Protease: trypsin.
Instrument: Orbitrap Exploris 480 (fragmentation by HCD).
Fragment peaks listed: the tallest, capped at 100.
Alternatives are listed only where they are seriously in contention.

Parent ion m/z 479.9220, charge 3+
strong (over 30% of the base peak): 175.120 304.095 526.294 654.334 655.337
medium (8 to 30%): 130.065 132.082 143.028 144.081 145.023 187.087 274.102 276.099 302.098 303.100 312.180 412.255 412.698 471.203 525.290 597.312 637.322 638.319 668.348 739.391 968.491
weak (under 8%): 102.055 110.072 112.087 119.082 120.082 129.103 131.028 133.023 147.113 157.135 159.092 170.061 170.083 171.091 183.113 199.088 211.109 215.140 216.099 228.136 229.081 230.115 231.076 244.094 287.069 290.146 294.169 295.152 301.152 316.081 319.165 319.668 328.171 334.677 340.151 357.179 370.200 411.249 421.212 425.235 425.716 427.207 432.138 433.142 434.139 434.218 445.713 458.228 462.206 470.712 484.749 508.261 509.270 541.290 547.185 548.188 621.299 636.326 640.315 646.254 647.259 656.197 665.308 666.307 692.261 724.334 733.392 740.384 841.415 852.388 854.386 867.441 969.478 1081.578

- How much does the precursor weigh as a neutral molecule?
  With 1.00728 as the proton mass, (m/z − 1.00728) × 3 = 1436.744 Da.

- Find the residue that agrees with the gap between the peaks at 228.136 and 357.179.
  The gap is 129.043, which matches glutamate (E), residue mass 129.043.

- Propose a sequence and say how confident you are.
  LNEITQAAGLHDR
Est. probability: 0.99

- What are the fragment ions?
  102.055: imm. E
110.072: imm. H
112.087: imm. R-NH3
175.120: y1
211.109: b2-NH3
228.136: b2
290.146: y2
334.677: y6 2+
340.151: b3-NH3
357.179: b3
370.200: y7 2+
425.716: y8-NH3 2+
427.207: y3
434.218: y8 2+
484.749: y9 2+
541.290: y10 2+
597.312: y5
668.348: y6
739.391: y7
867.441: y8
968.491: y9
1081.578: y10